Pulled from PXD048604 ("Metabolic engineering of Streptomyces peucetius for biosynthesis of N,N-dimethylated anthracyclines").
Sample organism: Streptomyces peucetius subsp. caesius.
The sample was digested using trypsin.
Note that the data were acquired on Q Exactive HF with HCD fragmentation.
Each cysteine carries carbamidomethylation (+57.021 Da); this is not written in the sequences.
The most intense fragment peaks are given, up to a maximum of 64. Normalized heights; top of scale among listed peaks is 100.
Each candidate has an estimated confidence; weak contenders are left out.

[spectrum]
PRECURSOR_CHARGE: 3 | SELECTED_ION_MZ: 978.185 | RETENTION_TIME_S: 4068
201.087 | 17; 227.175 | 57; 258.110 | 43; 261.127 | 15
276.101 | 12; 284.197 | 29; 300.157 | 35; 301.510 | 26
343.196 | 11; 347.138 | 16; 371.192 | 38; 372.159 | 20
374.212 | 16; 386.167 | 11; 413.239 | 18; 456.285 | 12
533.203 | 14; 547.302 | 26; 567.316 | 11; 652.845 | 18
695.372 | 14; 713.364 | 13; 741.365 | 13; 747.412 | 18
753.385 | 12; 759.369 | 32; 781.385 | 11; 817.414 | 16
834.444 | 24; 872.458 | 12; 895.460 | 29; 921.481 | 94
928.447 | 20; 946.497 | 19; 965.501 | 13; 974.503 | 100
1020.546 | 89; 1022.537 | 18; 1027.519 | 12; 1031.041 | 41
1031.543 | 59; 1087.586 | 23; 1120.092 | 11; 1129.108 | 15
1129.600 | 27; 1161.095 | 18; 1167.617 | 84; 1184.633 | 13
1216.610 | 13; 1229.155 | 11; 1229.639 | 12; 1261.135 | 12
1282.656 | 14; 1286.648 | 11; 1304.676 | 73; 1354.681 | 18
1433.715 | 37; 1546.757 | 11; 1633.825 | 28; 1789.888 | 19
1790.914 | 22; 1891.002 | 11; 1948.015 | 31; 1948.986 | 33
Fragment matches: [(547.302, "y4"), (747.412, "y6 +TV"), (374.212, "y6²⁺"), (834.444, "y7 +S"), (921.481, "y8 +S"), (1020.546, "y9 +V"), (1167.617, "y10 +F"), (1304.676, "y11 +H"), (652.845, "y11²⁺"), (1433.715, "y12 +E"), (1633.825, "y14 +SL"), (817.414, "y14²⁺"), (895.460, "y16²⁺ +GV"), (1948.015, "y18 +GT"), (974.503, "y18²⁺"), (1031.041, "y19²⁺ +I"), (1087.586, "y20²⁺ +L"), (1161.095, "y21²⁺ +M[+15.9949]"), (227.175, "b2 +LI"), (284.197, "b3 +G"), (413.239, "b4 +E"), (759.369, "b7 +AQM[+15.9949]"), (872.458, "b8 +L"), (1286.648, "y11-H2O"), (965.501, "y18-H2O²⁺"), (1022.537, "y19-NH3²⁺"), (1129.108, "y21-CH4SO²⁺"), (1216.610, "y22-NH3²⁺"), (695.372, "b7-CH4SO"), (741.365, "b7-H2O"), (1282.656, "b13-NH3"), (1184.633, "b23-H2O²⁺"), (201.087, "int(EA)"), (258.110, "int(GEA)"), (261.127, "int(M[+15.9949]L)"), (276.101, "int(QM[+15.9949])"), (300.157, "int(IGE)"), (347.138, "int(AQM[+15.9949])"), (371.192, "int(IGEA)"), (386.167, "int(GEAQ)"), (1031.543, "y19²⁺ isotope"), (1129.600, "y21-CH4SO²⁺ isotope")]
Plausible peptides:
- LIGEAQM[+15.9949]LIGTGVSLEHFVSSTVSWVR (confidence 99%)
Matched intensity: 79% | Cleavages seen: 17 of 26 | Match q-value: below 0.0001 | Protein: YbjN domain-containing protein (OGH68_19580, A0ABY6I9Q7) | Residues: 126-152 | Residues the ladder does not order: A5-Q6, G10-T11, G12-V13, S14-L15, T22-V23, S24-R27